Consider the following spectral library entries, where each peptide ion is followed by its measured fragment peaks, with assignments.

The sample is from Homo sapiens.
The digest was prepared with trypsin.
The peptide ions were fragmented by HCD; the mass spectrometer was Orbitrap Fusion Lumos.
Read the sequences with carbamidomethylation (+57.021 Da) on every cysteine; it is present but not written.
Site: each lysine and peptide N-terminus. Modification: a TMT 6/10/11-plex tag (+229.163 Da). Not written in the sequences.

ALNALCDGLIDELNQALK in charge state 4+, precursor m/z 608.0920
    120.081 : 0.046
    133.043 : 0.120 imm C(cam)
    178.332 : 0.096
    185.056 : 0.021
    201.123 : 0.034 internal ID-CO
    217.082 : 0.028 internal DE-CO
    226.082 : 0.038
    228.135 : 0.030 internal LN
    229.118 : 0.054 internal ID
    230.170 : 0.144 cleaved tag
    243.108 : 0.044 internal NQ
    245.077 : 0.094 internal DE
    276.065 : 0.100 internal CD
    286.140 : 0.068 internal DGL
    300.190 : 0.054
    301.208 : 0.060 b1
    312.155 : 0.032
    314.147 : 0.025 internal NQA
    333.086 : 0.221 internal CDG
    335.725 : 0.049
    339.166 : 0.025
    356.194 : 0.020 internal LNQ
    356.732 : 0.036
    358.161 : 0.105 internal IDE
    376.276 : 0.616 y1
    384.233 : 0.029
    399.225 : 0.028 internal DGLI
    400.166 : 0.042
    414.292 : 0.104 b2
    418.176 : 0.054
    436.747 : 0.028
    446.171 : 0.065 internal LCDG
    447.313 : 0.029
    489.360 : 0.673 y2
    500.342 : 0.022 a3
    514.248 : 0.022
    522.772 : 0.040
    528.334 : 0.487 b3
    560.397 : 0.457 y3
    571.376 : 0.137 a4
    576.391 : 0.027
    598.369 : 0.022
    599.371 : 1.000 b4
    631.435 : 0.023
    643.290 : 0.020
    671.429 : 0.081 y4-NH3
    684.460 : 0.049 a5
    688.455 : 0.147 y4
    712.454 : 0.532 b5
    785.469 : 0.044 y5-NH3
    791.461 : 0.034
    802.496 : 0.161 y5
    803.316 : 0.024
    845.485 : 0.023
    872.482 : 0.038 b6
    898.551 : 0.023 y6-NH3
    915.573 : 0.061 y6
    987.519 : 0.052 b7
    988.509 : 0.034
    1044.533 : 0.245 b8
    1142.625 : 0.028 y8-NH3
    1157.612 : 0.076 b9
    1159.641 : 0.088 y8
    1272.730 : 0.023 y9
How sure: very high

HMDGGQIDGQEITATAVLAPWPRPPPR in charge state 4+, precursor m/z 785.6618
    120.081 : 0.079
    136.076 : 0.062
    178.325 : 0.495
    230.170 : 0.143 cleaved tag
    258.108 : 0.097 internal QE
    294.074 : 0.074
    301.116 : 0.071 internal DGQ
    335.664 : 0.061 b4^2
    355.237 : 0.090
    364.172 : 0.068 b5^2
    367.230 : 0.124 b1
    371.195 : 0.090 internal QEI
    372.688 : 0.274
    414.206 : 0.193
    428.203 : 0.410 b6^2
    462.234 : 0.066
    466.277 : 0.222 y4
    472.319 : 0.062
    484.274 : 0.081
    498.268 : 0.071 b2
    501.786 : 0.101 y8^2
    537.302 : 0.136 y9^2
    542.258 : 0.302 b8^2
    570.285 : 0.061
    570.770 : 0.078 b9^2
    578.324 : 0.061
    579.284 : 0.110
    593.848 : 0.161 y10^2
    613.300 : 0.157 b3
    625.789 : 0.068 b10-H2O^2
    634.789 : 0.076 b10^2
    635.307 : 0.067
    643.381 : 0.173 y11^2
    678.899 : 0.183 y12^2
    690.317 : 0.095 b11-H2O^2
    690.810 : 0.082 b11-NH3^2
    699.322 : 0.306 b11^2
    702.398 : 0.076 y6-NH3
    727.340 : 0.218 b5
    729.422 : 0.497 y13^2
    764.940 : 0.435 y14^2
    770.396 : 0.120
    806.456 : 0.112 y15-H2O^2
    815.466 : 1.000 y15^2
    827.402 : 0.137 a6
    855.398 : 0.633 b6
    872.006 : 0.544 y16^2
    927.522 : 0.087 y17-H2O^2
    936.530 : 0.324 y17^2
    968.479 : 0.221 b7
    974.577 : 0.079
    985.534 : 0.235 y8-NH3
    992.034 : 0.078 y18-NH3^2
    1000.538 : 0.108
    1002.571 : 0.175 y8
    1029.066 : 0.218 y19^2
    1056.601 : 0.118
    1078.076 : 0.079 y20-NH3^2
    1083.497 : 0.149 b8
    1086.579 : 0.194 y20^2
    1140.520 : 0.101 b9
    1254.725 : 0.068
    1397.597 : 0.078
    1410.632 : 0.085
How sure: very high